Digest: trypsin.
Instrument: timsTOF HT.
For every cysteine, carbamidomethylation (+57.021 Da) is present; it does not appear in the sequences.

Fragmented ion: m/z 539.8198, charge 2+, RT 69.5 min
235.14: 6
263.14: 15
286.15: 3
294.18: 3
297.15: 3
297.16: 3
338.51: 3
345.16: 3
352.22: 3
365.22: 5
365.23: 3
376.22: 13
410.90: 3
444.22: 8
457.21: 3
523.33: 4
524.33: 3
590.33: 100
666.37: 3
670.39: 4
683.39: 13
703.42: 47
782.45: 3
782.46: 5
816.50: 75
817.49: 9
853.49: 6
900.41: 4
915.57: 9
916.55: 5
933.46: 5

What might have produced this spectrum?
YVILPQAFK
Confidence: 0.99
Could also be: none close

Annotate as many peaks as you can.
  590.33 y5
  816.50 y7
  703.42 y6
  263.14 b2
  376.22 b3
  915.57 y8
  444.22 internal PQAF
  235.14 a2
  365.22 y3
  297.15 internal PQA
  294.18 y2

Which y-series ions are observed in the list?
y2, y3, y5, y6, y7 and y8.

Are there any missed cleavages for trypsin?
The peptide contains none.

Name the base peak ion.
m/z 590.33 is labelled y5, which refers to the last 5 residues (PQAFK), charge 1+.

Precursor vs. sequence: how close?
Error in ppm: +2.6 (calculated m/z 539.8184).